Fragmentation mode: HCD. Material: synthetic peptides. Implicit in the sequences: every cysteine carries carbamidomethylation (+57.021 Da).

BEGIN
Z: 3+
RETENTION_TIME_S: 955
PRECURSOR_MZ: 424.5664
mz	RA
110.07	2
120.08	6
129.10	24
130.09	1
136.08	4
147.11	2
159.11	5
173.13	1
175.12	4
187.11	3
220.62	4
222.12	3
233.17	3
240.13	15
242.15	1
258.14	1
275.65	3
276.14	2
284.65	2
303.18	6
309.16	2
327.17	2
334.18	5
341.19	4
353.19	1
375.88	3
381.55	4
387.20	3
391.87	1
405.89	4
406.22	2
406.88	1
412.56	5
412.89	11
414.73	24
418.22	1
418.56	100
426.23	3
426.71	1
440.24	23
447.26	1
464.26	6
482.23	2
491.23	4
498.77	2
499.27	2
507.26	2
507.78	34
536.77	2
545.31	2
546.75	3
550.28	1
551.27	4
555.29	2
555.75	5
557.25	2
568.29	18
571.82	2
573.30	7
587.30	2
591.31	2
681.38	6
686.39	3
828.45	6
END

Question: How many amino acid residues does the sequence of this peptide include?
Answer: 10 amino acid residues.

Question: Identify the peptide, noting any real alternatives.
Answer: EKSVFIQHQR
Confidence in the match: firm

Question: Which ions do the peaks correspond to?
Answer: 110.07: imm H; 120.08: imm F; 159.11: int. SV-CO; 175.12: y1; 187.11: int. SV; 220.62: y3++; 240.13: b2-H2O; 242.15: int. IQ; 258.14: b2; 276.14: y4-NH3++; 284.65: y4++; 303.18: y2; 327.17: b3-H2O; 334.18: int. SVF; 341.19: y5++; 381.55: y9+++; 406.22: y6-NH3++; 414.73: y6++; 418.56: parent-H2O+++; 426.23: b4-H2O; 440.24: y3; 447.26: int. SVFI; 464.26: y7++; 498.77: y8-H2O++; 499.27: y8-NH3++; 507.26: int. IQHQ; 507.78: y8++; 550.28: y4-H2O; 551.27: y4-NH3; 568.29: y4; 571.82: y9++; 573.30: b5-H2O; 591.31: b5; 681.38: y5; 686.39: b6-H2O; 828.45: y6